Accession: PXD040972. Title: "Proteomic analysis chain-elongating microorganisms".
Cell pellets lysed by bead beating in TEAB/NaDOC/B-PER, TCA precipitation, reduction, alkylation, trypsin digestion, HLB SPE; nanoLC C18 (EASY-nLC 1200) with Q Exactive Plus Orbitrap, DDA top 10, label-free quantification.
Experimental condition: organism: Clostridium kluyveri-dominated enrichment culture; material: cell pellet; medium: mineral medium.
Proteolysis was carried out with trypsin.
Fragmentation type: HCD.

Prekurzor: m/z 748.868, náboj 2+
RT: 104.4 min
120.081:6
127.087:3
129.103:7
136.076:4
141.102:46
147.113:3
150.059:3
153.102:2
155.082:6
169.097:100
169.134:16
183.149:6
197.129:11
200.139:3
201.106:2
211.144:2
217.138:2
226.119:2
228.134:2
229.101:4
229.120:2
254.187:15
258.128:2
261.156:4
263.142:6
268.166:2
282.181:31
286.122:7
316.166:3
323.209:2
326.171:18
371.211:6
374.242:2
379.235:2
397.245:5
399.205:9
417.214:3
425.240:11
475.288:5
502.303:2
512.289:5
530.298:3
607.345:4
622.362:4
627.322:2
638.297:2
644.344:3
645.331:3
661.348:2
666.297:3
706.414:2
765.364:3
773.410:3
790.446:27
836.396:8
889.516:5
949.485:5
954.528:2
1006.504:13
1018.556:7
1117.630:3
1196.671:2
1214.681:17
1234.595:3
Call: KYDC[+57.0215]VVAIGPMIM, 90%
PTMs: carbamidomethylation on C4 | Chemical formula: C66H109N15O18S3 | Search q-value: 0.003 | Neutral mass: 1495.721 Da | Cleavage: one end was not made by the enzyme | Order not fixed by the main ion series: K1-V5, P10-M11
Fragment matches: 136.076 = immonium Y, 150.059 = y1, 263.142 = y2, 638.297 = a5, 661.348 = y6, 666.297 = b5, 765.364 = b6, 836.396 = b7, 949.485 = b8, 1006.504 = b9, 1234.595 = b11